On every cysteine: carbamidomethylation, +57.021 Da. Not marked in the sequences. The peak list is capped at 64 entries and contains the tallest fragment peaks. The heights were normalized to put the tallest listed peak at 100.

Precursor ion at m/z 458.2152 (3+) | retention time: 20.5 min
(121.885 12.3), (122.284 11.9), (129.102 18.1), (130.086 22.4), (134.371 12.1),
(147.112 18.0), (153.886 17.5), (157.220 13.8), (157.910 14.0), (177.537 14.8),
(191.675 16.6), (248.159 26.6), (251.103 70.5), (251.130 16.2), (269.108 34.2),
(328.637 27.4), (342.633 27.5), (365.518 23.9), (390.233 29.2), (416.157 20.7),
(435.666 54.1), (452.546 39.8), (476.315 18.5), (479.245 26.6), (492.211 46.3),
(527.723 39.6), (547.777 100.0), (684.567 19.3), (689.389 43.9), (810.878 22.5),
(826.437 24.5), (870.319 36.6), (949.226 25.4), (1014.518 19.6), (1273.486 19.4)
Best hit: DYHMHGEIAATK
Match confidence: 0.99
Alternatives: none
Modifications: none
Elemental formula: C59H89N17O19S
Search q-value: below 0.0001
Protein: Carbon monoxide dehydrogenase large chain (cutL2, A0A0D8FV27)
Protein positions: 304-315
Protein's organism: Ferrimicrobium acidiphilum
Observed mass: 1371.624 Da
Fragment annotation: y10^2 = 547.777 | a2 = 251.103 | b7^2 = 435.666 | b8^2 = 492.211 | y7 = 689.389 | parent-NH3^3 = 452.546 | b9^2 = 527.723 | b7 = 870.319 | internal HM = 269.108 | y4 = 390.233 | b5^2 = 342.633 | y2 = 248.159 | y9^2 = 479.245 | y8 = 826.437 | y10^3 = 365.518 | y1-NH3 = 130.086 | b3 = 416.157 | y1-H2O = 129.102 | y1 = 147.112

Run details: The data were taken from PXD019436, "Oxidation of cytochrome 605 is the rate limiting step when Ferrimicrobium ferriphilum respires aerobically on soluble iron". The sample originates from Ferrimicrobium acidiphilum DSM 19497. The sample: strain: DSM 19497; material: cells. The enzyme used for digestion was trypsin. Setup: Orbitrap Fusion, HCD.